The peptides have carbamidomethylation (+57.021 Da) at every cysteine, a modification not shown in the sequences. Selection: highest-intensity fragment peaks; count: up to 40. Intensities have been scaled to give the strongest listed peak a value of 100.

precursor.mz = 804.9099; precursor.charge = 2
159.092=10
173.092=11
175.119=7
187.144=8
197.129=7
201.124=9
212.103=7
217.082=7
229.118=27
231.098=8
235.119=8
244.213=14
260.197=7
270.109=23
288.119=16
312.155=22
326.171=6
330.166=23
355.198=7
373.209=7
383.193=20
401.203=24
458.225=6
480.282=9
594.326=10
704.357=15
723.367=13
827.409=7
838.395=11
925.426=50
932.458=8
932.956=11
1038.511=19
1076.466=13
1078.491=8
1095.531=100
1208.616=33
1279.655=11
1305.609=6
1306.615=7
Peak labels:
mz,ion
260.197,y2 +LK
480.282,y4 +GY
594.326,y5 +N
723.367,y6 +E
838.395,y7 +D
925.426,y8 +S
1038.511,y9 +L
1095.531,y10 +G
1208.616,y11 +L
1279.655,y12 +A
229.118,b2 +ID
330.166,b3 +T
401.203,b4 +A
312.155,b3-H2O
383.193,b4-H2O
201.124,a2
373.209,a4
173.092,int. TA
217.082,int. DT
270.109,int. DTA-H2O
288.119,int. DTA
Candidates:
- IDTALGLSDENGYLK (prob. 0.99)
PTMs: none
Molecular formula: C70H113N17O26
Explained intensity: 73%
Backbone bonds with an ion: 11 of 14
Organism: Entamoeba histolytica
Neutral mass: 1607.805 Da
Stretches of unproven order: I1-D2, G12-Y13, L14-K15

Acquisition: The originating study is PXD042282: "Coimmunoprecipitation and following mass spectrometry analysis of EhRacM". The sample derives from Entamoeba histolytica HM-1:IMSS. Conditions of this sample: strain: HM-1:IMSS; material: trophozoites; genotype: HA-EhRacM overexpression; treatment: DSP crosslinking; medium: BIS medium; extract: anti-HA co-immunoprecipitation eluate. Digestion of the proteins employed trypsin. Measurements were performed with Orbitrap Fusion Lumos as the instrument.